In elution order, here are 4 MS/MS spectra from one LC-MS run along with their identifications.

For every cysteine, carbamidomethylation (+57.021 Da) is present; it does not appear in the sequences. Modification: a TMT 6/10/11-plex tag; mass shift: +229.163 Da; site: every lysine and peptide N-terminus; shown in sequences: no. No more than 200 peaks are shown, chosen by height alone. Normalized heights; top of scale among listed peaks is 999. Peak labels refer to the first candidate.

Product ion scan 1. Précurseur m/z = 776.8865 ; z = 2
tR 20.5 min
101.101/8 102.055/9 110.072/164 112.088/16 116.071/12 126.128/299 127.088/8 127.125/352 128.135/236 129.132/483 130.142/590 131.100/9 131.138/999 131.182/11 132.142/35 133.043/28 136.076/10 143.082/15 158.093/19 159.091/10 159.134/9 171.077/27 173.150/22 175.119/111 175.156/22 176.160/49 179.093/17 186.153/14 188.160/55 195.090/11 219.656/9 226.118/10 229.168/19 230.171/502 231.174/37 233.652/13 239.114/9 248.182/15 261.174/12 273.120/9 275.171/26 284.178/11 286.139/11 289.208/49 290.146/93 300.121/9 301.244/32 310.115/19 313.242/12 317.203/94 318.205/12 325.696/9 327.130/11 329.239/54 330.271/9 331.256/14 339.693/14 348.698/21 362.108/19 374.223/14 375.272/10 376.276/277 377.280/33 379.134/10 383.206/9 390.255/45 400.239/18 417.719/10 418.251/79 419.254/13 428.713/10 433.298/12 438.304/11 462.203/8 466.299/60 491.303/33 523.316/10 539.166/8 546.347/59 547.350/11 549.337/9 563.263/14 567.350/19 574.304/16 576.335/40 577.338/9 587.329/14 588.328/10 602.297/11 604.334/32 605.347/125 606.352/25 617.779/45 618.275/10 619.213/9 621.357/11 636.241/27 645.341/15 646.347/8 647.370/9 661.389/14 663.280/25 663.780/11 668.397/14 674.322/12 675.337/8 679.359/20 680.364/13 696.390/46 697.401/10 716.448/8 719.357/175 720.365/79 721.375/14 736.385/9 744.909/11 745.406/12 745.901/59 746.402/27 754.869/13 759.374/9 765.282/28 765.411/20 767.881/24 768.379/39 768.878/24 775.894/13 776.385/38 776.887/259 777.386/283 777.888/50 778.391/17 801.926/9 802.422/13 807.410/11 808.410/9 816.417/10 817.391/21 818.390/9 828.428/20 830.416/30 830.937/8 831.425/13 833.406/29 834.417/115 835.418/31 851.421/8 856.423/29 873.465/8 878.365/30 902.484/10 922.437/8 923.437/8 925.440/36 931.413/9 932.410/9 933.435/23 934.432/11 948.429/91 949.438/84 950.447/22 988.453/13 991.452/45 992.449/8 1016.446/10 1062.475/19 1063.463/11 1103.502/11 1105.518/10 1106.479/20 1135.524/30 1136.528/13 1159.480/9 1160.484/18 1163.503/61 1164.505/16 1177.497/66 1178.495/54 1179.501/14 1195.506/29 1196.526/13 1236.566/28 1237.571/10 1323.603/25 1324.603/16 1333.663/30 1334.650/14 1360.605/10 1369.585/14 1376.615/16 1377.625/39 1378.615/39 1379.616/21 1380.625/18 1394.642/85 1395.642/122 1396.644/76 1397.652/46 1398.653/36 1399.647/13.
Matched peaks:
| m/z | ion |
|---|---|
| 376.276 | y1 |
| 491.303 | y2 |
| 605.347 | y3 |
| 834.417 | y5 |
| 1135.524 | y7 |
| 1236.566 | y8 |
| 317.203 | b1 |
| 418.251 | b2 |
| 604.334 | b3 |
| 719.357 | b4 |
| 833.406 | b5 |
| 948.429 | b6 |
| 1062.475 | b7 |
| 1177.497 | b8 |
| 817.391 | y5-NH3 |
| 932.410 | y6-NH3 |
| 400.239 | b2-H2O |
| 1159.480 | b8-H2O |
| 289.208 | a1 |
| 390.255 | a2 |
| 576.335 | a3 |
| 767.881 | precursor-H2O^2 |
| 768.379 | precursor-NH3^2 |
| 776.887 | precursor^2 |
| 159.091 | imm W |
| 230.171 | cleaved tag |
| 126.128 | tag reporter |
| 127.125 | tag reporter |
| 128.135 | tag reporter |
| 129.132 | tag reporter |
| 130.142 | tag reporter |
| 131.138 | tag reporter |
| 132.142 | tag reporter iso1 |
| 231.174 | cleaved tag iso1 |
| 318.205 | b1 iso1 |
| 377.280 | y1 iso1 |
| 419.254 | b2 iso1 |
| 577.338 | a3 iso1 |
| 606.352 | y3 iso1 |
| 720.365 | b4 iso1 |
| 768.878 | precursor-NH3^2 iso1 |
| 777.386 | precursor^2 iso1 |
| 777.888 | precursor^2 iso2 |
| 778.391 | precursor^2 iso3 |
| 818.390 | y5-NH3 iso1 |
| 835.418 | y5 iso1 |
| 949.438 | b6 iso1 |
| 950.447 | b6 iso2 |
| 1136.528 | y7 iso1 |
| 1178.495 | b8 iso1 |
| 1179.501 | b8 iso2 |
| 1237.571 | y8 iso1 |
Putative IDs:
#1 STWDNDNDK | 99%
Formula: C60[13C]8H103N15[15N]2O24
Species: Homo sapiens
Observed mass: 1551.758 Da

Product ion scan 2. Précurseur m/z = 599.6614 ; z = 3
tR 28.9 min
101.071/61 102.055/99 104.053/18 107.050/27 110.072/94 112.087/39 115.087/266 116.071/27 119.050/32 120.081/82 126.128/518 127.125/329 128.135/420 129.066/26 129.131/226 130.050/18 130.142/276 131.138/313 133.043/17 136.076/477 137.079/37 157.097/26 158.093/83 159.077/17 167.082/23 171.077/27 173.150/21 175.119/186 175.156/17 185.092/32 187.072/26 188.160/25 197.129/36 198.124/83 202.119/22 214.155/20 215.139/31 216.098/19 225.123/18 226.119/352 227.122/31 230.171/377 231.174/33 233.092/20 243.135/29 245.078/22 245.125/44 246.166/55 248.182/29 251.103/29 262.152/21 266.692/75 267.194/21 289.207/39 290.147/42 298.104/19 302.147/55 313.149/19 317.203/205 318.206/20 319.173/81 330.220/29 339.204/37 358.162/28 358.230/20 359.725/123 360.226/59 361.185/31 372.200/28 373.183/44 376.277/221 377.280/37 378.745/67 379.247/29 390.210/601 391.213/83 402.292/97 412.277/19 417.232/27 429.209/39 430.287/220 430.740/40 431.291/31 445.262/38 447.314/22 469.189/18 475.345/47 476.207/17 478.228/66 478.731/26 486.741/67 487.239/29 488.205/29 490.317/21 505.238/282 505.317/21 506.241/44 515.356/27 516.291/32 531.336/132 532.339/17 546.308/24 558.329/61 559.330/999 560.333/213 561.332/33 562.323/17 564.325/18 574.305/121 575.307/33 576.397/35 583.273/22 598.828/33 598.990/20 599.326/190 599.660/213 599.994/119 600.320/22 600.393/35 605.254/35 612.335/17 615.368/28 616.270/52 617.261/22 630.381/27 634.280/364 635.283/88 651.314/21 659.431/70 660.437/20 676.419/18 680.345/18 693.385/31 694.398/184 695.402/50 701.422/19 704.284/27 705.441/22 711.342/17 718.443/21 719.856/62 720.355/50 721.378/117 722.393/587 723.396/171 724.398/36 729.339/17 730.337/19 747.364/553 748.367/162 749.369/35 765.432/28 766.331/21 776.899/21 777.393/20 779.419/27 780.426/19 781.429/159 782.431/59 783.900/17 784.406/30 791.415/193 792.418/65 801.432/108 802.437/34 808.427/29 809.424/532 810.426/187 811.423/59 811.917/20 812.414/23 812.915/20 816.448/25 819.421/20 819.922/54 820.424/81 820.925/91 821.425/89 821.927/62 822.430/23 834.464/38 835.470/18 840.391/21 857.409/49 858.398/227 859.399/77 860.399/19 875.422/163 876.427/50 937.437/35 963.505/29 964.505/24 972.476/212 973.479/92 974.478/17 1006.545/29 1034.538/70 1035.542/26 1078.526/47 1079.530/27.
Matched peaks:
| m/z | ion |
|---|---|
| 376.277 | y1 |
| 266.692 | y2^2 |
| 718.443 | y4 |
| 359.725 | y4^2 |
| 317.203 | b1 |
| 445.262 | b2 |
| 574.305 | b3 |
| 721.378 | b4 |
| 834.464 | b5 |
| 963.505 | b6 |
| 1078.526 | b7 |
| 515.356 | y2-NH3 |
| 630.381 | y3-NH3 |
| 701.422 | y4-NH3 |
| 816.448 | b5-H2O |
| 289.207 | a1 |
| 546.308 | a3 |
| 599.326 | precursor^3 |
| 101.071 | imm Q |
| 102.055 | imm E |
| 112.087 | imm R-NH3 |
| 120.081 | imm F |
| 230.171 | cleaved tag |
| 126.128 | tag reporter |
| 127.125 | tag reporter |
| 128.135 | tag reporter |
| 129.131 | tag reporter |
| 130.142 | tag reporter |
| 131.138 | tag reporter |
| 231.174 | cleaved tag iso1 |
| 267.194 | y2^2 iso1 |
| 318.206 | b1 iso1 |
| 360.226 | y4^2 iso1 |
| 377.280 | y1 iso1 |
| 575.307 | b3 iso1 |
| 599.660 | precursor^3 iso1 |
| 599.994 | precursor^3 iso2 |
| 835.470 | b5 iso1 |
| 964.505 | b6 iso1 |
| 1079.530 | b7 iso1 |
Putative IDs:
#1 SQEFLEDADRK isolated at M+1 | 90%
Formula: C72[13C]8H128N18[15N]2O26
Species: Homo sapiens
Observed mass: 1795.962 Da (M+1 peak)

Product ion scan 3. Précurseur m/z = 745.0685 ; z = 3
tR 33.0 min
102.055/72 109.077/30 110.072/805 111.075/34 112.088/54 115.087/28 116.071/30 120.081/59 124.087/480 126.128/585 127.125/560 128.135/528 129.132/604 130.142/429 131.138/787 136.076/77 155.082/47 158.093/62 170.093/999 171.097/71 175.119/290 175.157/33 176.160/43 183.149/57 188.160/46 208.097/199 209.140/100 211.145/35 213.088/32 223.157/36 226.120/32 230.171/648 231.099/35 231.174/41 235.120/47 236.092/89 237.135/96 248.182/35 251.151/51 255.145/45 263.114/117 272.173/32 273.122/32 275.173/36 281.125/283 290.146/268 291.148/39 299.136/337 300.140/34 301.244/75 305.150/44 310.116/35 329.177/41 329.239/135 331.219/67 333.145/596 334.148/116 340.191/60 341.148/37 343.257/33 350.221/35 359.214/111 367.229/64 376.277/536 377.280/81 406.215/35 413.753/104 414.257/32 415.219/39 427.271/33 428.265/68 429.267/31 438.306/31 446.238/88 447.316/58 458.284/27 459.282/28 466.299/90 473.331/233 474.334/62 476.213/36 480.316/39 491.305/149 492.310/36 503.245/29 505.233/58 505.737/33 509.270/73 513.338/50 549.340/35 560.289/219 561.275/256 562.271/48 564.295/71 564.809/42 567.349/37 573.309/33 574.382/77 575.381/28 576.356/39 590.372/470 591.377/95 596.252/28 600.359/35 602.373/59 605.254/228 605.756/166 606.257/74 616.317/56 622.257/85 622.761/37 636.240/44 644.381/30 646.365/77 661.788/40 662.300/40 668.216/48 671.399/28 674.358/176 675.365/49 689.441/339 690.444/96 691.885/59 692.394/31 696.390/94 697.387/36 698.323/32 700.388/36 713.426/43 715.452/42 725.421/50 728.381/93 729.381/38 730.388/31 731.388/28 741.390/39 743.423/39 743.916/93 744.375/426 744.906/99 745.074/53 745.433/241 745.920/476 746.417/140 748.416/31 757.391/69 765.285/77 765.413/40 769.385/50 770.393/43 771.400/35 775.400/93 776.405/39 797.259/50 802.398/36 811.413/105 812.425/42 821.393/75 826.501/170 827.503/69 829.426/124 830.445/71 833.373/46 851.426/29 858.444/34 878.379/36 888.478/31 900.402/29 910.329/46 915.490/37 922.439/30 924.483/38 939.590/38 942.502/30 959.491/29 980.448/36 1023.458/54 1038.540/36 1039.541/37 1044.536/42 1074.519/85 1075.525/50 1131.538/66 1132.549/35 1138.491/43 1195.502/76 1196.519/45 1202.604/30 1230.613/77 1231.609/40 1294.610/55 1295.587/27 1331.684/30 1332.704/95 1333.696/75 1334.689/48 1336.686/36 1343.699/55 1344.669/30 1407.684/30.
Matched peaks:
| m/z | ion |
|---|---|
| 376.277 | y1 |
| 491.305 | y2 |
| 590.372 | y3 |
| 689.441 | y4 |
| 826.501 | y5 |
| 413.753 | y5^2 |
| 939.590 | y6 |
| 359.214 | b1 |
| 561.275 | b3 |
| 674.358 | b4 |
| 821.393 | b5 |
| 922.439 | b6 |
| 1294.610 | b10 |
| 1407.684 | b11 |
| 757.391 | b5-CH4SO |
| 858.444 | b6-CH4SO |
| 959.491 | b7-CH4SO |
| 1074.519 | b8-CH4SO |
| 1131.538 | b9-CH4SO |
| 1230.613 | b10-CH4SO |
| 1343.699 | b11-CH4SO |
| 331.219 | a1 |
| 646.365 | a4 |
| 350.221 | internal VIH |
| 102.055 | imm E |
| 110.072 | imm H |
| 230.171 | cleaved tag |
| 126.128 | tag reporter |
| 127.125 | tag reporter |
| 128.135 | tag reporter |
| 129.132 | tag reporter |
| 130.142 | tag reporter |
| 131.138 | tag reporter |
| 111.075 | imm H iso1 |
| 231.174 | cleaved tag iso1 |
| 377.280 | y1 iso1 |
| 414.257 | y5^2 iso1 |
| 492.310 | y2 iso1 |
| 591.377 | y3 iso1 |
| 675.365 | b4 iso1 |
| 690.444 | y4 iso1 |
| 827.503 | y5 iso1 |
| 1075.525 | b8-CH4SO iso1 |
| 1132.549 | b9-CH4SO iso1 |
| 1231.609 | b10-CH4SO iso1 |
Putative IDs:
#1 ESDIM(+15.99)TTN(+0.98)GVIHVVDK | 90%
Formula: C90[13C]8H163N21[15N]2O33S
Species: Homo sapiens
Observed mass: 2232.184 Da

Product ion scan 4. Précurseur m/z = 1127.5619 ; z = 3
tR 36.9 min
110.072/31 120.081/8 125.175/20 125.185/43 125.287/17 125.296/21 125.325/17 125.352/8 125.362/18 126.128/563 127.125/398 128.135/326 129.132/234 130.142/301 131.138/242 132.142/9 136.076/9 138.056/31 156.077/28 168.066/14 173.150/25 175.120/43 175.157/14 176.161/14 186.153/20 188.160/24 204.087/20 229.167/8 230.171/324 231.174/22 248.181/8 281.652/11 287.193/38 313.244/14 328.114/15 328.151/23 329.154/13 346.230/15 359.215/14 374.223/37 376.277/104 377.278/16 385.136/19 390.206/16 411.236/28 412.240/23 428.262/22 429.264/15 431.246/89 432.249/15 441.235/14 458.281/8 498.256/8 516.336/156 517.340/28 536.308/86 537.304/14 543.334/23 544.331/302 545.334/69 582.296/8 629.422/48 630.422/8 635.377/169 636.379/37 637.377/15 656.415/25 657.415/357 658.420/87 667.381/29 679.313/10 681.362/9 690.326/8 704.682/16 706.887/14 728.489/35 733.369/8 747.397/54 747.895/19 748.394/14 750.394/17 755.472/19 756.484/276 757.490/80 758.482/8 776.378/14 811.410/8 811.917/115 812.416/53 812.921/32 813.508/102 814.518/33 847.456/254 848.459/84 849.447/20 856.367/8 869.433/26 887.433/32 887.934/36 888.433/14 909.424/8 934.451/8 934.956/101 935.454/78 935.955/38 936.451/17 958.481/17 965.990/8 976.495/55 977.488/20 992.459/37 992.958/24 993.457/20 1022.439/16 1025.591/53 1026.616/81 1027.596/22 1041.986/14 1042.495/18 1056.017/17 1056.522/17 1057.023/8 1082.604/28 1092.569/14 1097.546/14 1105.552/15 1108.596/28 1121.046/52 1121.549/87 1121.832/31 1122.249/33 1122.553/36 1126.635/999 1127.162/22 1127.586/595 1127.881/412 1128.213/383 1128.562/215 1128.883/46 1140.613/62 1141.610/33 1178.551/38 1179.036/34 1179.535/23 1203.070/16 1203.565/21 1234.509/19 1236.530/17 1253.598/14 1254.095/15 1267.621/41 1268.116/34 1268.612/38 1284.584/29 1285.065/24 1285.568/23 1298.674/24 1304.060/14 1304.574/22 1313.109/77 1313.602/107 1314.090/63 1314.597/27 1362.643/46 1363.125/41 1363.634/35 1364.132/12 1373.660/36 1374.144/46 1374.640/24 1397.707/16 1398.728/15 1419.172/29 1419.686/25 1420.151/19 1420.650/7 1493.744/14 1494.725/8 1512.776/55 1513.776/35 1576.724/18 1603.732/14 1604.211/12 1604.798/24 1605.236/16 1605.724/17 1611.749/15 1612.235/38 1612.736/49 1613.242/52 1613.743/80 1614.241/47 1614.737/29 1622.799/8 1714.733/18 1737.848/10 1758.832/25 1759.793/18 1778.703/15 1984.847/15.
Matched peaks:
| m/z | ion |
|---|---|
| 376.277 | y1 |
| 536.308 | y2 |
| 635.377 | y3 |
| 750.394 | y4 |
| 847.456 | y5 |
| 976.495 | y6 |
| 667.381 | y7^2 |
| 747.397 | y8^2 |
| 811.917 | y9^2 |
| 1737.848 | y10 |
| 869.433 | y10^2 |
| 934.956 | y11^2 |
| 992.459 | y12^2 |
| 1041.986 | y13^2 |
| 1121.046 | y15^2 |
| 1178.551 | y16^2 |
| 1284.584 | y18^2 |
| 1313.109 | y19^2 |
| 1362.643 | y20^2 |
| 1419.172 | y21^2 |
| 287.193 | b1 |
| 374.223 | b2 |
| 431.246 | b3 |
| 544.331 | b4 |
| 657.415 | b5 |
| 756.484 | b6 |
| 813.508 | b7 |
| 1025.591 | b9 |
| 1140.613 | b10 |
| 1298.674 | b12 |
| 1512.776 | b14 |
| 1758.832 | b16 |
| 1267.621 | b20^2 |
| 1373.660 | b22^2 |
| 733.369 | y4-NH3 |
| 958.481 | y6-H2O |
| 1604.798 | y9-H2O |
| 346.230 | a2 |
| 516.336 | a4 |
| 629.422 | a5 |
| 728.489 | a6 |
| 1121.549 | precursor-H2O^3 |
| 328.114 | internal PDD |
| 385.136 | internal GPDD |
| 776.378 | internal ECKE |
| 230.171 | cleaved tag |
| 126.128 | tag reporter |
| 127.125 | tag reporter |
| 128.135 | tag reporter |
| 129.132 | tag reporter |
| 130.142 | tag reporter |
| 131.138 | tag reporter |
| 132.142 | tag reporter iso1 |
| 231.174 | cleaved tag iso1 |
| 377.278 | y1 iso1 |
| 432.249 | b3 iso1 |
| 517.340 | a4 iso1 |
| 545.334 | b4 iso1 |
| 630.422 | a5 iso1 |
| 636.379 | y3 iso1 |
| 637.377 | y3 iso2 |
| 658.420 | b5 iso1 |
| 747.895 | y8^2 iso1 |
| 748.394 | y8^2 iso2 |
| 757.490 | b6 iso1 |
| 812.416 | y9^2 iso1 |
| 812.921 | y9^2 iso2 |
| 814.518 | b7 iso1 |
| 848.459 | y5 iso1 |
| 935.454 | y11^2 iso1 |
| 935.955 | y11^2 iso2 |
| 936.451 | y11^2 iso3 |
| 992.958 | y12^2 iso1 |
| 993.457 | y12^2 iso2 |
| 1042.495 | y13^2 iso1 |
| 1141.610 | b10 iso1 |
| 1268.116 | b20^2 iso1 |
| 1268.612 | b20^2 iso2 |
| 1313.602 | y19^2 iso1 |
| 1419.686 | y21^2 iso1 |
| 1513.776 | b14 iso1 |
Putative IDs:
#1 GSGIIVGPDDSAVDMDECKEPDVCK | 99%
Formula: C133[13C]12H237N32[15N]3O50S3
Species: Homo sapiens
Observed mass: 3379.664 Da

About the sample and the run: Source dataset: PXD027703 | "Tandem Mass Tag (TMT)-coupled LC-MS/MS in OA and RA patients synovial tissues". The sample was obtained from Homo sapiens. Synovial tissue lysed in SDT buffer (SDS, Tris, DTT), trypsin digestion, TMT labelling, high pH reversed-phase fractionation into fractions, LC-MS/MS on Q Exactive. The sample: run type: fraction series; material: synovial tissue; mixed groups: rheumatoid arthritis pools and osteoarthritis pools; extract: high pH reversed-phase peptide fraction. Protein cleavage by trypsin. Instrument = Q Exactive; fragmentation = HCD.